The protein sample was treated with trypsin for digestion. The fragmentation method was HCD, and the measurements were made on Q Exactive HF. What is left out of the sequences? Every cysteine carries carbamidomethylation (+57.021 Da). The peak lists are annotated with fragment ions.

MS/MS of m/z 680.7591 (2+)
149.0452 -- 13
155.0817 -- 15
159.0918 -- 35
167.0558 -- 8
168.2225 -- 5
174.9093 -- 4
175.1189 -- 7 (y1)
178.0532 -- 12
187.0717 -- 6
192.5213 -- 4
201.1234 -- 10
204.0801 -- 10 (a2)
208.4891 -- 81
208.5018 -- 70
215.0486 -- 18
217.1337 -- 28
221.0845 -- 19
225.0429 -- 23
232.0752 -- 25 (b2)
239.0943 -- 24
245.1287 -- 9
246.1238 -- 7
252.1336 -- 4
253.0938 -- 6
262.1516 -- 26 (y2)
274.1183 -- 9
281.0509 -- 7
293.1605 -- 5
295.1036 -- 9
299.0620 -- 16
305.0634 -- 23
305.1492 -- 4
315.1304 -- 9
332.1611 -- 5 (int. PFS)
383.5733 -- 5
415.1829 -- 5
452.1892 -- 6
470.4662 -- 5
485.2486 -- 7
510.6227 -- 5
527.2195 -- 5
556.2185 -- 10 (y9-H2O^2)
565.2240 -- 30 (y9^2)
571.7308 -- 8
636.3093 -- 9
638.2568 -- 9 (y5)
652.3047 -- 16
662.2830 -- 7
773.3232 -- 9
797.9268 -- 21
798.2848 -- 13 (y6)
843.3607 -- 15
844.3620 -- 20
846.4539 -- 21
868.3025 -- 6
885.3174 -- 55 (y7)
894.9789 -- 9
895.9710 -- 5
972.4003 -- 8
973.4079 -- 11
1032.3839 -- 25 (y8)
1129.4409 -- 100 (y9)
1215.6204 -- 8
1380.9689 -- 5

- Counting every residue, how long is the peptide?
  The peptide is 11 residues long.

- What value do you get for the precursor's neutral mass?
  1359.504 Da = 2 × (m/z − 1.00728).

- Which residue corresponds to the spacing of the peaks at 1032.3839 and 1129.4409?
  Gap 97.0570: proline (P), residue mass 97.0528.

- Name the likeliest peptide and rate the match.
  ACPFSCTCDSR
P(correct): 99%

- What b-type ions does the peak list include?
  b2.

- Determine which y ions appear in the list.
  y1, y2, y5, y6, y7, y8 and y9.

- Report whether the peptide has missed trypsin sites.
  Count: 0.

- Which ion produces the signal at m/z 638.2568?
  Ion y5 is the peak at m/z 638.2568: the last 5 residues (TCDSR), charge 1+.